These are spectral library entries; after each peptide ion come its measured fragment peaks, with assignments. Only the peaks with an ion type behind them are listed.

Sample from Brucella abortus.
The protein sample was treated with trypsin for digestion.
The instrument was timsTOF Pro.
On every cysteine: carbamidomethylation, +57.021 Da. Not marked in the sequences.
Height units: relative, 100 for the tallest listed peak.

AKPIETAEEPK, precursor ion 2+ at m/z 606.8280
- 244.165 (I=3) <y2>
- 330.129 (I=1) <internal AEE>
- 340.185 (I=5) <internal PIE>
- 355.196 (I=4) <y3-18>
- 373.209 (I=2) <y3>
- 502.247 (I=4) <y4>
- 512.271 (I=2) <internal PIETA>
- 562.300 (I=1) <y10-18^2>
- 573.293 (I=2) <y5>
- 598.313 (I=5) <precursor-17^2>
- 641.318 (I=4) <internal PIETAE>
- 674.335 (I=10) <y6>
- 785.365 (I=1) <y7-18>
- 803.379 (I=28) <y7>
- 898.458 (I=1) <y8-18>
- 916.464 (I=8) <y8>
- 969.492 (I=3) <b9>
- 995.514 (I=3) <y9-18>
- 1013.517 (I=100) <y9>
- 1141.616 (I=7) <y10>
- 1212.646 (I=27) <precursor>
Estimated confidence: high, 99%